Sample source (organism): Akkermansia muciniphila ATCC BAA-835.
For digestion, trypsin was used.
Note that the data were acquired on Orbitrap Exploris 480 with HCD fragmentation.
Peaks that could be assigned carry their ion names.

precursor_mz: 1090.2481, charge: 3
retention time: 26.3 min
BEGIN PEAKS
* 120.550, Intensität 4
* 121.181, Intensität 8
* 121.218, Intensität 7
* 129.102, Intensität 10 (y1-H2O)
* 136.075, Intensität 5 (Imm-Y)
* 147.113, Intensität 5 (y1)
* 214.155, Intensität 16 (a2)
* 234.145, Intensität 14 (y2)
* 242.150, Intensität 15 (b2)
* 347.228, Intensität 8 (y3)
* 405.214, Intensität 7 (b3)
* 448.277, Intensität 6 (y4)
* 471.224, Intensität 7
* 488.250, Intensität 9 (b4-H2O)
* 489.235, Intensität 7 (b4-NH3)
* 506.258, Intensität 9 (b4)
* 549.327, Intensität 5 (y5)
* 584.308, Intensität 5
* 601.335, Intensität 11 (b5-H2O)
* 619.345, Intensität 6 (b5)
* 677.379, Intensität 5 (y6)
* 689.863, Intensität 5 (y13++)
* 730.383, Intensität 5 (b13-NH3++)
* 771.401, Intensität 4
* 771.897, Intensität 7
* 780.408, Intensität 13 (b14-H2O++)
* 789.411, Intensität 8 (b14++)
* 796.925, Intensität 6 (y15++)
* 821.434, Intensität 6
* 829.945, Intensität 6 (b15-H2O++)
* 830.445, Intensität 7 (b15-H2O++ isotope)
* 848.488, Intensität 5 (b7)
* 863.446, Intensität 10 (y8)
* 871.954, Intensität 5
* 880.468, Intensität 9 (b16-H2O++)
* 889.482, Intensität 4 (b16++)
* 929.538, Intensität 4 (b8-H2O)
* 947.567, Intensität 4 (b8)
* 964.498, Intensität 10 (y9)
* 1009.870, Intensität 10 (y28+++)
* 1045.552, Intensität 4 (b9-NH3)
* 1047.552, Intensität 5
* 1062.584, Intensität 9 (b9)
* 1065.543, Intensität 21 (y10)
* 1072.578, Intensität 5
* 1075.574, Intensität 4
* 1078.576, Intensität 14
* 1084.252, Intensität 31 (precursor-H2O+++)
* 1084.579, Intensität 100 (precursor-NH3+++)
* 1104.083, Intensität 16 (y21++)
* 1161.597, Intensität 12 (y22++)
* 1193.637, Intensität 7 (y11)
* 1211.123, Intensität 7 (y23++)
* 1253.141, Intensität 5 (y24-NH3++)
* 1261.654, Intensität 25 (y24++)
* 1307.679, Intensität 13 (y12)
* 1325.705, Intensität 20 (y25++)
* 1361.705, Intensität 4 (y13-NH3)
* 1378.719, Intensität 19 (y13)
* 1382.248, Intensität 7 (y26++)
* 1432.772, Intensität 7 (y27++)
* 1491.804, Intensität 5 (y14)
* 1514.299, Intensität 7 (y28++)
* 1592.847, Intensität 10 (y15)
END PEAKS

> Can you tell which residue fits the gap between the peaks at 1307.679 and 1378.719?
A difference of 71.040 is observed; it matches alanine (A), residue mass 71.037.

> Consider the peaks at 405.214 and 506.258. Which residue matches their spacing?
Between the peaks lies a gap of 101.044, matching threonine (T), for which the residue mass is 101.048.

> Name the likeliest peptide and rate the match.
QIYTLKTVDNATQTVTIANKTTGEQTTLSK (confidence 0.99)